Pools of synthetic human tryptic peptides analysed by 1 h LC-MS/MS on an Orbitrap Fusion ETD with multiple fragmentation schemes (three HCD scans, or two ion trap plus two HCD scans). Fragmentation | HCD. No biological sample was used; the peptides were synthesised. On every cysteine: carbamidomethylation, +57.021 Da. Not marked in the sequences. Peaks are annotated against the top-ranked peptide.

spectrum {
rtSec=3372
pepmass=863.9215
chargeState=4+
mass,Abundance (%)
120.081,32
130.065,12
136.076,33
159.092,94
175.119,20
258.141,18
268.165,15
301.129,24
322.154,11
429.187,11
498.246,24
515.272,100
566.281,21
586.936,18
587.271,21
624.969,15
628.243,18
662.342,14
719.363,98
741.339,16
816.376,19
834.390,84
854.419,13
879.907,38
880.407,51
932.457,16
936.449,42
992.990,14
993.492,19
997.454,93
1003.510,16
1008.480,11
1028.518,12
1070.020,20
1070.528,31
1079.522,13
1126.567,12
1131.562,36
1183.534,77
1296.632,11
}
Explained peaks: 175.119 y1 +R, 515.272 y4 +PGW, 258.141 y4(2+), 662.342 y5 +F, 719.363 y6 +G, 834.390 y7 +D, 997.454 y8 +Y, 1183.534 y9 +W, 1296.632 y10 +L, 301.129 b2 +YH, 429.187 b3 +Q, 932.457 b7, 1003.510 b8 +A, 1131.562 b9 +Q, 566.281 b9(2+), 879.907 b14(2+), 586.936 b14(3+), 936.449 b15(2+) +L, 992.990 b16(2+) +L, 1028.518 b17(2+) +A, 498.246 y4-17, 816.376 b6-17, 1070.020 b18-18(2+), 1070.528 b18-17(2+), 1126.567 b19-18(2+), 741.339 internal PNCQQL, 120.081 imm(F), 136.076 imm(Y), 159.092 imm(W), 587.271 b14(3+) M+1, 880.407 b14(2+) M+1, 993.492 b16(2+) M+1
Best candidate: YHQKEFVAQPNCQQLLATLWYDGFPGWR
Match confidence: confident
Could also be: none
Monoisotopic mass: 3451.6561 Da | Backbone bonds with an ion: 17 of 27 | Neutral mass: 3451.657 Da